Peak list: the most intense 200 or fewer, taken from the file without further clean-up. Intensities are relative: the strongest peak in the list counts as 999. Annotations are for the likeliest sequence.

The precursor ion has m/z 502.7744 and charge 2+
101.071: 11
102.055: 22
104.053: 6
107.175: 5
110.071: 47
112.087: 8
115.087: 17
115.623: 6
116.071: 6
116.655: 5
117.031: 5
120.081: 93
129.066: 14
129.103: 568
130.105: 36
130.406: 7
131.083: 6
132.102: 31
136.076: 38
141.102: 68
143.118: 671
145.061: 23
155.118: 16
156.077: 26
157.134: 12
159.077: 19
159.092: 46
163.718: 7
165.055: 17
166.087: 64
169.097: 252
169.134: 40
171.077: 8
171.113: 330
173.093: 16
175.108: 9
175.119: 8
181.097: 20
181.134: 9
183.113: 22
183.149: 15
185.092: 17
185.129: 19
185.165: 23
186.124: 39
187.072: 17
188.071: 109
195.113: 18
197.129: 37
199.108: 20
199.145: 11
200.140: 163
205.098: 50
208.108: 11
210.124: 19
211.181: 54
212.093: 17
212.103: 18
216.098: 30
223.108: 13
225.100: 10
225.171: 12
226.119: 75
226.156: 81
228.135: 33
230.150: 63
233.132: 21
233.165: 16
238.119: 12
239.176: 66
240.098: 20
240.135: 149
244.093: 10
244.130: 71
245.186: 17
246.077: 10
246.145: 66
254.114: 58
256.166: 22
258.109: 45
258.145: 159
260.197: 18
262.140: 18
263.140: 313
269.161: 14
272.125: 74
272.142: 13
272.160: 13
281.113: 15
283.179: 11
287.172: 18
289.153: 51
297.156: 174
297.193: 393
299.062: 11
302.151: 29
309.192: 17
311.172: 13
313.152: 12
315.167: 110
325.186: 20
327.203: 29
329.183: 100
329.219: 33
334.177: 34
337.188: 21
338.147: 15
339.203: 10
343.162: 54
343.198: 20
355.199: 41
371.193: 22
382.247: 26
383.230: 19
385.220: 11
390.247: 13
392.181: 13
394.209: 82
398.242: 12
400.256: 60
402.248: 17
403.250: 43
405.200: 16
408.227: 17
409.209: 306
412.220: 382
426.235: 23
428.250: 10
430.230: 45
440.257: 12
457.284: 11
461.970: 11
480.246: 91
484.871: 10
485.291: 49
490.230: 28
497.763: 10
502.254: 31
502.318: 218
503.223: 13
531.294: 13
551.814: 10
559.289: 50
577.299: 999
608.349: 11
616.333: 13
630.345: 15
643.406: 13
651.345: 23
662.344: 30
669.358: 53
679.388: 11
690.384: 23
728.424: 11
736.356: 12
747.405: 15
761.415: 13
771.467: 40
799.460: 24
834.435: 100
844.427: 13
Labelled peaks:
y1 +F 166.087
y2 +D 281.113
y3 +K 409.209
y4 +A 480.246
y5 +P 577.299
y5++ 289.153
y6 +I 690.384
y7 +G 747.405
y8 +S 834.435
b2 +AV 171.113
b3 +S 258.145
b4 +G 315.167
b5 +I 428.250
y3-NH3 392.181
y5-H2O 559.289
b3-H2O 240.135
b4-H2O 297.156
a2 143.118
a3 230.150
a4 287.172
a5 400.256
int. PA-CO 141.102
int. SG 145.061
int. PA 169.097
int. AK 200.140
int. KD 244.130
int. PAK 297.193
int. GIPA 339.203
int. SGIP 355.199
int. PAKD 412.220
imm. F 120.081
Candidate: AVSGIPAKDF
Conf.: 99%
Theoretical neutral mass: 1003.5338 Da | Explained intensity: 54% | Bond coverage: 8 of 9 | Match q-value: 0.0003 | Protein: Histidine--tRNA ligase (hars-1, P34183) | Organism: Caenorhabditis elegans | Observed mass: 1003.534 Da | Order not shown by the fragments: A1-V2

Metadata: Source organism: Caenorhabditis elegans. Experimental condition: strain: syp-4::ha(ie29); gfp::cosa-1(meIs8); genotype: HA-tagged SYP-4, GFP-tagged COSA-1; material: meiotic nuclei from germline; time: young adult (48 hours after L1); medium: peptone-enriched nematode growth medium with E. coli OP50; treatment: bait: anti-HA antibody (SYP-4::HA); extract: anti-HA immunoprecipitation, in-gel digestion. enzyme=chymotrypsin.